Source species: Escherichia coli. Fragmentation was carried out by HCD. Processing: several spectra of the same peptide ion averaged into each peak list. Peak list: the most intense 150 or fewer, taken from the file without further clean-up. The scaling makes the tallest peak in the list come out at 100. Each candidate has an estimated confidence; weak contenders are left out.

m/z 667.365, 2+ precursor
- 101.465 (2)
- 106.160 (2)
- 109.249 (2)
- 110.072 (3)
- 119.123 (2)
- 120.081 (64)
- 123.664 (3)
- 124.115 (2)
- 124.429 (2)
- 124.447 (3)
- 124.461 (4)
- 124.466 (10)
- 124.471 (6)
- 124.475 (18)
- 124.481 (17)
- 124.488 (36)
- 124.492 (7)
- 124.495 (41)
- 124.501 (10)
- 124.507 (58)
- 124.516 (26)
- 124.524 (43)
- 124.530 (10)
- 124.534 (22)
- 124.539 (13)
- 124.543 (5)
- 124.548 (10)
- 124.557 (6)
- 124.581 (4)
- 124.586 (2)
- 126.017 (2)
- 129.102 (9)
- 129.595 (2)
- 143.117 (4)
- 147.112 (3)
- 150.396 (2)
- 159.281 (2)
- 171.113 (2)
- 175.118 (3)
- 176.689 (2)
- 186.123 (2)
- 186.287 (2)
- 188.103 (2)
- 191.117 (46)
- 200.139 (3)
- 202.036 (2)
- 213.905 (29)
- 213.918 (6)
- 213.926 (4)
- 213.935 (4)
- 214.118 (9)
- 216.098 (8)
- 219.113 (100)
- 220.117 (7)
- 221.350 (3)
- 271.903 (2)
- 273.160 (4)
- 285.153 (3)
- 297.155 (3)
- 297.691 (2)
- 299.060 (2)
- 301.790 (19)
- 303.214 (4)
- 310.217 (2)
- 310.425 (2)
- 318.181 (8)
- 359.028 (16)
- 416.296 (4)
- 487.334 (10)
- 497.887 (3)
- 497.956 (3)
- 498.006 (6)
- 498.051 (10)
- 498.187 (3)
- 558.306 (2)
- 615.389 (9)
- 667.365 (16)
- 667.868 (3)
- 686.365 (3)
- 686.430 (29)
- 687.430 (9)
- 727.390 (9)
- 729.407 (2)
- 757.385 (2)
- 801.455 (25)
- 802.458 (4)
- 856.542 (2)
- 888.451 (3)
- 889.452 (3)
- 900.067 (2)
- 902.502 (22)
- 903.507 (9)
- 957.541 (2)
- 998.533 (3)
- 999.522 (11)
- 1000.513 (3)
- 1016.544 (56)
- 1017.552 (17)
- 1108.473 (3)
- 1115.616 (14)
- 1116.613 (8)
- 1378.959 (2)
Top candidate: FAVNTDAQALRK 0.99
Mods: none
Formula: C58H96N18O18
Intensity explained: 49%
Backbone bonds with an ion: 10 of 11
From protein: Cell division protein FtsZ (ftsZ, P0A9A6)
Stretches of unproven order: F1-A2
Annotation:
mz,ion
219.113,b2
120.081,Imm-F
1016.544,y9
191.117,a2
686.430,y6
801.455,y7
902.502,y8
1017.552,y9 isotope
667.365,precursor(2+)
1115.616,y10
999.522,y9-NH3
487.334,y4
687.430,y6 isotope
214.118,int. VN
615.389,y5
903.507,y8 isotope
129.102,y1-H2O
318.181,b3
1116.613,y10 isotope
216.098,int. NT
220.117,b2 isotope
303.214,y2
416.296,y3
802.458,y7 isotope
143.117,int. AV-CO
285.153,int. AVN
667.868,precursor(2+) isotope
1000.513,y9-NH3 isotope
147.112,y1
998.533,y9-H2O
188.103,int. NT-CO
171.113,int. AV
558.306,y10(2+)
186.123,int. VN-CO